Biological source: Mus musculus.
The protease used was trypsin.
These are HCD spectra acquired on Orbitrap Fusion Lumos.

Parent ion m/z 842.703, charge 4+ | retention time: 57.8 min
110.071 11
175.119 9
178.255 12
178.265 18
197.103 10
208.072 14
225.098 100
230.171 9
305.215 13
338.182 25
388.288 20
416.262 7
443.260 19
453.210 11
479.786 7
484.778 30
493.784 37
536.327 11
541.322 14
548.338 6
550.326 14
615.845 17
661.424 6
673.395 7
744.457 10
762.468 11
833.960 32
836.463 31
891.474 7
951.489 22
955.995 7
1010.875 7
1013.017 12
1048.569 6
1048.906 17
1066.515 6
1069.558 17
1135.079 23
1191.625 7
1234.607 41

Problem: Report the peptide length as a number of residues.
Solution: Its length is 24 residues.

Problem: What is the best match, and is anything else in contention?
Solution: SHIDK(tmtpro)TLMLNEDK(tmtpro)PADDYSAVLQR
Confidence in the match: 0.99

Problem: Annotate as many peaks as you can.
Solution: {"225.10": "b2", "1234.61": "y11", "493.78": "b6^2", "833.96": "y12^2", "836.46": "y7", "484.78": "b6-H2O^2", "338.18": "b3", "1135.08": "y17^2", "951.49": "y8", "443.26": "b5^2", "615.85": "b8^2", "1048.91": "y22^3 M+1", "1069.56": "y16^2", "541.32": "b7-H2O^2", "550.33": "b7^2", "305.22": "cleaved tag", "1013.02": "y15^2", "762.47": "IDK(tmtpro)T internal", "453.21": "b4", "110.07": "imm(H)", "197.10": "a2", "175.12": "y1", "891.47": "y13^2", "673.40": "y6", "416.26": "y3", "1191.63": "y18^2", "1010.88": "y21^3", "956.00": "y14^2", "661.42": "IDK(tmtpro) internal", "1066.52": "y9", "1048.57": "y22^3", "548.34": "DK(tmtpro) internal"}

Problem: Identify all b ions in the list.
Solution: b2, b3, b4, b5, b6, b7 and b8.

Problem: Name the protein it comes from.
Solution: Sarcalumenin (Srl, Q7TQ48), residues 35 to 58.

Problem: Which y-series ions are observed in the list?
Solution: y1, y3, y6, y7, y8, y9, y11, y12, y13, y14, y15, y16, y17, y18, y21 and y22.

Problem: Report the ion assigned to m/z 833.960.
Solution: Peak at m/z 833.960, assigned y12^2: the last 12 residues (KPADDYSAVLQR), charge 2+.